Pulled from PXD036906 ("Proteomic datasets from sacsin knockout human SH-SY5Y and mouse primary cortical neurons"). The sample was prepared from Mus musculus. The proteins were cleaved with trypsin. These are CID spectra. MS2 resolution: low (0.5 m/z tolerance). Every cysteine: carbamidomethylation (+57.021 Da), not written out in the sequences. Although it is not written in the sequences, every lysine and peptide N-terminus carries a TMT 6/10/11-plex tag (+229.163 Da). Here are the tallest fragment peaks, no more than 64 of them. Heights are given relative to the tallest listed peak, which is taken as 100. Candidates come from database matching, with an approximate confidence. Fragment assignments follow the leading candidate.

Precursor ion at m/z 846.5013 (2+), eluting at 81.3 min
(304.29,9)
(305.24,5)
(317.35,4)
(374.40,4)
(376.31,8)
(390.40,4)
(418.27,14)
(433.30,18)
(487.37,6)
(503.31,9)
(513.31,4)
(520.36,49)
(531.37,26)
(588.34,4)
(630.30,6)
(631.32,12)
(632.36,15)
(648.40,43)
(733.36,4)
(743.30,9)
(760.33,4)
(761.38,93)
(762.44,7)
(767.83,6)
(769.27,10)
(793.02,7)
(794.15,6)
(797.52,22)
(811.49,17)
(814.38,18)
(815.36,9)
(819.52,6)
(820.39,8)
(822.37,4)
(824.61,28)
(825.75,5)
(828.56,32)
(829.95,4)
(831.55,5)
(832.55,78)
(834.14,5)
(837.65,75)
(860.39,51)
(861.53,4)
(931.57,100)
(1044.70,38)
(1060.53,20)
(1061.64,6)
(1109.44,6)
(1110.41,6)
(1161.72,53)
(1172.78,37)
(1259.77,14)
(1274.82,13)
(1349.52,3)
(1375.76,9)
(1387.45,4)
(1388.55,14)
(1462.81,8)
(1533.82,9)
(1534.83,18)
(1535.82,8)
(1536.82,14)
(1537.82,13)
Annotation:
m/z 376.31: y1
m/z 433.30: y2
m/z 520.36: y3
m/z 648.40: y4
m/z 832.55: y6
m/z 931.57: y7
m/z 1060.53: y8
m/z 1161.72: y9
m/z 1274.82: y10
m/z 1375.76: y11
m/z 317.35: b1
m/z 418.27: b2
m/z 531.37: b3
m/z 632.36: b4
m/z 860.39: b6
m/z 1044.70: b8
m/z 1172.78: b9
m/z 1259.77: b10
m/z 630.30: y4-H2O
m/z 631.32: y4-NH3
m/z 513.31: b3-H2O
m/z 743.30: b5-H2O
m/z 390.40: a2
m/z 733.36: a5
m/z 503.31: a3 or y3-NH3
m/z 761.38: b5 or y5
m/z 837.65: parent-H2O++
m/z 861.53: b6 M+1
m/z 1061.64: y8 M+1
Leading candidate: STITEVALQSGK
How sure: 0.99
Monoisotopic mass: 1690.9871 Da | Matched intensity: 71% | Source protein: Heme A synthase COX15 (Cox15, Q8BJ03) | Neutral mass: 1690.988 Da